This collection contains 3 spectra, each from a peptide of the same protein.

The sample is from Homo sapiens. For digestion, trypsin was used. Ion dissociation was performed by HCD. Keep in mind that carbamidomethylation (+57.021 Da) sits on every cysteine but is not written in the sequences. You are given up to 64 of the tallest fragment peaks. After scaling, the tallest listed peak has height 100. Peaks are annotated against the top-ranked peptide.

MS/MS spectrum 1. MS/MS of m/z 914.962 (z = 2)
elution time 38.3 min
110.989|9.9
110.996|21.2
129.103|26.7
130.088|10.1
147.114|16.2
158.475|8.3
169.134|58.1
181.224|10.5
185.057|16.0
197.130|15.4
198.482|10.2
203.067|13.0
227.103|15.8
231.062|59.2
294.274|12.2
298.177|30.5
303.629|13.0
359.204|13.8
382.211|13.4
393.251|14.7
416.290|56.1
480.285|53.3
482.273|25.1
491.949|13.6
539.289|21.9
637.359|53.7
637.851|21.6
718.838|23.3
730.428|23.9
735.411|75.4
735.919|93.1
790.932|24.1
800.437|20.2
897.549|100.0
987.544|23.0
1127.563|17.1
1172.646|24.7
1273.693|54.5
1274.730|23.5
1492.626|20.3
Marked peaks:
147.114 y1 +K
393.251 y3 +FV
480.285 y4 +S
730.428 y6 +LH
1172.646 y10
1273.693 y11 +T
735.411 y13 2+ +PV
231.062 b2 +DD
718.838 b13 2+
129.103 y1-H2O
130.088 y1-NH3
790.932 y14-H2O 2+
203.067 a2
169.134 internal PV-CO
197.130 internal PV
227.103 internal EP
298.177 internal PVT
735.919 y13 2+ 13C
First choice: DDEPVTGKQELHSFVK, 99%

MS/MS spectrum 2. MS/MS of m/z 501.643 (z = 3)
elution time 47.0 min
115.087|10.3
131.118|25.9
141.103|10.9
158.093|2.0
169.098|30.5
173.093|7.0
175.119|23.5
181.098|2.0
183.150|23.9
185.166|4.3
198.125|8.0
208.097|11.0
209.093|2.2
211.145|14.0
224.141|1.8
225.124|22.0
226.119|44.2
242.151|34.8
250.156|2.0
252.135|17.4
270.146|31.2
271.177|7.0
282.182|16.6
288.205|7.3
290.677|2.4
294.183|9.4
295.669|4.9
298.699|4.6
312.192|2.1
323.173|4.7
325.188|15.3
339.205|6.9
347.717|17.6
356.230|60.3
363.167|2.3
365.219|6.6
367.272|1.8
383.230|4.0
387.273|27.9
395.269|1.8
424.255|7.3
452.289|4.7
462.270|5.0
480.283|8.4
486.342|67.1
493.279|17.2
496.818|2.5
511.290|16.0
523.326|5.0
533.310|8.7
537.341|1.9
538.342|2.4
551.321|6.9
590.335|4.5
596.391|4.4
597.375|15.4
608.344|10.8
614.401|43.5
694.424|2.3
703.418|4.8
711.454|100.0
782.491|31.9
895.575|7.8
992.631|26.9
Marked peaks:
175.119 y1 +R
288.205 y2 +I
387.273 y3 +V
486.342 y4 +V
614.401 y5 +Q
711.454 y6 +P
356.230 y6 2+
782.491 y7 +A
895.575 y8 +I
992.631 y9 +P
496.818 y9 2+
242.151 b2 +LQ
339.205 b3 +P
511.290 b5 +AT
608.344 b6 +P
158.093 y1-NH3
271.177 y2-NH3
597.375 y5-NH3
694.424 y6-NH3
347.717 y6-NH3 2+
538.342 y10-H2O 2+
224.141 b2-H2O
225.124 b2-NH3
493.279 b5-H2O
590.335 b6-H2O
703.418 b7-H2O
141.103 internal PA-CO
169.098 internal PA
173.093 internal AT
183.150 internal PI-CO
198.125 internal QP-CO
211.145 internal PI
226.119 internal QP
252.135 internal PAT-H2O
270.146 internal PAT
282.182 internal PIA
294.183 internal TPI-H2O
312.192 internal TPI
325.188 internal PQV
383.230 internal ATPI
424.255 internal PQVV
480.283 internal PATPI
537.341 internal PQVVI
551.321 internal PATPIA
First choice: LQPATPIAPQVVIR, 99%

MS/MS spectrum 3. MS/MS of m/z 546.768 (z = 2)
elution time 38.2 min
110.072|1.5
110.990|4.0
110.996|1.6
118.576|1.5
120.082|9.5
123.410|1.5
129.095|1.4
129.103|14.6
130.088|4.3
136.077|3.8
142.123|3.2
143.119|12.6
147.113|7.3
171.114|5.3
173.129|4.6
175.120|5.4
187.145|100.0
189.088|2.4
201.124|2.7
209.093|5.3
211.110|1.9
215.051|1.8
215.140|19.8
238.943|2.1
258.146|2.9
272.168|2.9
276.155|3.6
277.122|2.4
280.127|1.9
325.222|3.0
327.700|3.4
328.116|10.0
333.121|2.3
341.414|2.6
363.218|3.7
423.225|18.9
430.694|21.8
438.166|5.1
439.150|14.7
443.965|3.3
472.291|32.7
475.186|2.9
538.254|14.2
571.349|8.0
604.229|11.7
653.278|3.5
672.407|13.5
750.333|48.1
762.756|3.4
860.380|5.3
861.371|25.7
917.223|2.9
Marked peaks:
147.113 y1 +K
276.155 y2 +E
423.225 y3 +F
538.254 y4 +D
653.278 y5 +D
750.333 y6 +P
215.140 b2 +TL
129.103 y1-H2O
130.088 y1-NH3
258.146 y2-H2O
860.380 y7-H2O
861.371 y7-NH3
430.694 y7-H2O 2+
187.145 a2
277.122 internal FE
328.116 internal PDD
475.186 internal PDDF
604.229 internal PDDFE
120.082 immonium F
First choice: TLQPDDFEK, 99%

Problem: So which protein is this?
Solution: Alpha-protein kinase 1 (ALPK1, Q96QP1).

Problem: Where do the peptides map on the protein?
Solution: LQPATPIAPQVVIR (137-150), DDEPVTGKQELHSFVK (341-356), TLQPDDFEK (974-982).

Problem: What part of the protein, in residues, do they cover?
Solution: The covered part amounts to 39 of 1244 residues (3%).